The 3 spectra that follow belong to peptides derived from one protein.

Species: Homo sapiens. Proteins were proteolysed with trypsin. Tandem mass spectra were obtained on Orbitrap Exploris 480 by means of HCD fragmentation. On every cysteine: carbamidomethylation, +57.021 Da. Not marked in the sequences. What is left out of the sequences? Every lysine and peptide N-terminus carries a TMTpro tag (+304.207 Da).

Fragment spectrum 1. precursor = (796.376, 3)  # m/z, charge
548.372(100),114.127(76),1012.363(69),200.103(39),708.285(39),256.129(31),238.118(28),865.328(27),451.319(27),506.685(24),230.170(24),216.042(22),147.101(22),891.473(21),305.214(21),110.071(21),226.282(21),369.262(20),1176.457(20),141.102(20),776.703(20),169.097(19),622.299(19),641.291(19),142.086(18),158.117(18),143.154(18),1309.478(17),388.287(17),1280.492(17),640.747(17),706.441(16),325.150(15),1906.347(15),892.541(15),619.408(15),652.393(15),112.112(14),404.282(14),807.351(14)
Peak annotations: 451.319 -> y1 +K, 548.372 -> y2 +P, 619.408 -> y3 +A, 706.441 -> y4 +S, 892.541 -> y6 +SV, 622.299 -> b3 +SDD, 865.328 -> b4 +Y[Phospho], 1012.363 -> b5 +M[Oxidation], 1176.457 -> b7-64, 1309.478 -> b8-18, 238.118 -> SPA-18 internal, 256.129 -> SPA internal, 216.042 -> Y(ph) immonium, 305.214 -> tag ion
Possible identities: {"SDDY[Phospho]M[Oxidation]PMSPASVSAPK": "secure"}

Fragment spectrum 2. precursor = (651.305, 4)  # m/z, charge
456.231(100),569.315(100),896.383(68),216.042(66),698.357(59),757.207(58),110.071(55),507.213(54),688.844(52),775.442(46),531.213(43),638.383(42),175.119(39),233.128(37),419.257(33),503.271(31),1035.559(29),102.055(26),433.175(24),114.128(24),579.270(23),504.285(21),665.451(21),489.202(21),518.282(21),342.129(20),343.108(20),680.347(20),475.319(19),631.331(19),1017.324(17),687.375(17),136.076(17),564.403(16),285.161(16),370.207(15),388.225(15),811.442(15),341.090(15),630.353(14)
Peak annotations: 175.119 -> y1 +R, 456.231 -> y4 +GSH, 569.315 -> y5 +I, 285.161 -> y5^2+, 698.357 -> y6 +E, 811.442 -> y7 +I, 475.319 -> b2 +VA, 638.383 -> b3 +Y, 775.442 -> b4 +H, 388.225 -> b4^2+, 1035.559 -> b6 +PY, 518.282 -> b6^2+, 631.331 -> b8^2+ +PE, 688.844 -> b9^2+ +D, 896.383 -> b12^2+ +Y[Phospho]GD, 680.347 -> y6-18, 342.129 -> PED internal, 757.207 -> PEDY[Phospho]GD internal, 102.055 -> E immonium, 110.071 -> H immonium, 136.076 -> Y immonium, 216.042 -> Y(ph) immonium
Possible identities: {"VAYHPYPEDY[Phospho]GDIEIGSHR": "secure"}

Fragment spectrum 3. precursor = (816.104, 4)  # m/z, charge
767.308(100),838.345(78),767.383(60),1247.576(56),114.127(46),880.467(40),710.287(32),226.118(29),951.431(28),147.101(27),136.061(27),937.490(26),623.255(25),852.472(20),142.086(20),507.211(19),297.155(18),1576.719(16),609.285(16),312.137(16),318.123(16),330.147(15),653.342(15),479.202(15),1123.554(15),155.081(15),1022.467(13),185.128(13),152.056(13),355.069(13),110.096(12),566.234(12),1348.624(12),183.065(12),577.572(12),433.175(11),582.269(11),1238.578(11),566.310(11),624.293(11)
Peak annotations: 479.202 -> y4, 566.234 -> y5 +S, 623.255 -> y6 +G, 710.287 -> y7 +S, 767.308 -> y8 +G, 838.345 -> y9 +A, 951.431 -> y10 +L, 1022.467 -> y11 +A, 1247.576 -> y14 +PGA, 624.293 -> y14^2+, 1348.624 -> y15 +T, 1576.719 -> y17 +PM, 566.310 -> b3 +SSS, 653.342 -> b4 +S, 767.383 -> b5 +N, 880.467 -> b6 +L, 937.490 -> b7 +G, 1123.554 -> b9 +AD, 1238.578 -> b10 +D, 318.123 -> y2-17, 852.472 -> a6, 155.081 -> PG internal, 185.128 -> AL internal, 226.118 -> PGA internal, 297.155 -> PGAA internal, 312.137 -> PMT-18 internal, 330.147 -> PMT internal
Possible identities: {"SSSSNLGADDGY[Phospho]M[Oxidation]PMTPGAALAGSGSGSCR": "probable", "SSSSNLGADDGY[Phospho]MPM[Oxidation]TPGAALAGSGSGSCR": "outside chance"}
Same sequence; the site is what is uncertain.

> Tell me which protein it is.
Insulin receptor substrate 2 (IRS2, Q9Y4H2).

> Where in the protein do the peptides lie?
VAYHPYPEDYGDIEIGSHR (623-641), SSSSNLGADDGYMPMTPGAALAGSGSGSCR (642-671), SDDYMPMSPASVSAPK (672-687).

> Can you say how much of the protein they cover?
Of 1338 residues, they cover 65 (5%).